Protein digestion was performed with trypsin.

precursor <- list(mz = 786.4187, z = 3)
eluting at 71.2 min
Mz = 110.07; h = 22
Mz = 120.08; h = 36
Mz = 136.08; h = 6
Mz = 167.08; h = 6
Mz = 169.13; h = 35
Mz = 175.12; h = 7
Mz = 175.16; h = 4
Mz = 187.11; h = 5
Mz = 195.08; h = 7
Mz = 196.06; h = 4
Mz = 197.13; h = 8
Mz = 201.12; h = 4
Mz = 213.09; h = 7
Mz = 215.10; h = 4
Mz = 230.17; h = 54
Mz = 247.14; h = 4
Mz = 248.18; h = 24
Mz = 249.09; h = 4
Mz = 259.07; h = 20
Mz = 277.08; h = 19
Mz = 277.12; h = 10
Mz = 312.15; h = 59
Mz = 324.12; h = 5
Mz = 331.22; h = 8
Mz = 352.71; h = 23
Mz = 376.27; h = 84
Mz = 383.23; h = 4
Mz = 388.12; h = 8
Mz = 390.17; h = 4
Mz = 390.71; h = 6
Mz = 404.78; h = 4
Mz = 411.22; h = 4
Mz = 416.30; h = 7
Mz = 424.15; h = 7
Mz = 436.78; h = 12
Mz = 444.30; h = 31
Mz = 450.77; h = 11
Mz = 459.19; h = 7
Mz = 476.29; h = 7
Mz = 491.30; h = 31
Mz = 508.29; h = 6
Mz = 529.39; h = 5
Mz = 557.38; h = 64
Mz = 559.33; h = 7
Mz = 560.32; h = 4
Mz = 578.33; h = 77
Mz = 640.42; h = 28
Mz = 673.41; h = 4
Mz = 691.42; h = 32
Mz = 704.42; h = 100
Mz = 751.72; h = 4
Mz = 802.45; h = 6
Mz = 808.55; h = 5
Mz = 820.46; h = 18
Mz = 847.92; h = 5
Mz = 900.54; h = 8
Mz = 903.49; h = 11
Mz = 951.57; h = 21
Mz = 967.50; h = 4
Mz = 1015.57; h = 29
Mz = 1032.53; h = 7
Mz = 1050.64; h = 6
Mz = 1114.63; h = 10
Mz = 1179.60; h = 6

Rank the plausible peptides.
(tmt)-TIIM(ox)PVDVFEM(ox)ELSDK(tmt)
Estimated confidence: 99%

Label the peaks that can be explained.
b4 704.42
y1 376.27
y3 578.33
b3 557.38
int. PVD 312.15
whole tag 230.17
imm(F) 120.08
int. PV-CO 169.13
y4 691.42
b2 444.30
y2 491.30
b7 1015.57
b4-CH4SO 640.42
b7-CH4SO 951.57
int. EM(ox)-H2O 259.07
int. EM(ox) 277.08
y5 820.46
y6-CH4SO 903.49
int. FE 277.12
b8 1114.63
b1 331.22
int. PV 197.13
b6 900.54
int. M(ox)PVD 459.19
a2 416.30
int. FEM(ox) 424.15
y7-CH4SO 1032.53
y5-H2O 802.45
b8-CH4SO 1050.64
y8-CH4SO 1179.60
a3 529.39
int. VD-CO 187.11
int. EM(ox)-CO 249.09
int. LS 201.12
int. VD 215.10
int. M(ox)EL 390.17
y4-H2O 673.41
y3-H2O 560.32
int. VF 247.14
int. PVDV 411.22
y6 967.50

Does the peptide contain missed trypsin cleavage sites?
None present.